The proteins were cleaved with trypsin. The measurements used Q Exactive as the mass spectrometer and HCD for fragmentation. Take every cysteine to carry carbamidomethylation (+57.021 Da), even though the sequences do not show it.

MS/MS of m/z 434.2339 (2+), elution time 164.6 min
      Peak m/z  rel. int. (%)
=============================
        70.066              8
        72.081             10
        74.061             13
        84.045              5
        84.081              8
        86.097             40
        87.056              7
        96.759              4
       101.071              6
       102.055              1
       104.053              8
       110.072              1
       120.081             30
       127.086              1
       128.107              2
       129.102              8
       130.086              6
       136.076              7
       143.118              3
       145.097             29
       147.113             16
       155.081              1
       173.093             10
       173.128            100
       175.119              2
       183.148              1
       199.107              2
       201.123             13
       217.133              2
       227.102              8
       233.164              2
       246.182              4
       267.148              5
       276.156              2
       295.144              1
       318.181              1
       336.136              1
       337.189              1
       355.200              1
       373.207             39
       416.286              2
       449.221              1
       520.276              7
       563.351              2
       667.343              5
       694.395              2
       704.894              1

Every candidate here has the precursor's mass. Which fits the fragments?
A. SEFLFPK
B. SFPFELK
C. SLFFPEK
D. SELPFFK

Which one? C, SLFFPEK.

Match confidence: 99%
Peak assignments: 70.07 = imm(P), 84.05 = imm(E-H2O), 84.08 = imm(K-NH3), 86.10 = imm(L/I), 102.06 = imm(E), 120.08 = imm(F), 129.10 = y1-H2O, 130.09 = y1-NH3, 147.11 = y1, 173.13 = a2, 199.11 = internal-PE-CO, 201.12 = b2, 227.10 = internal-PE, 267.15 = internal-FF-CO, 276.16 = y2, 295.14 = internal-FF, 355.20 = y3-H2O, 373.21 = y3, 520.28 = y4, 667.34 = y5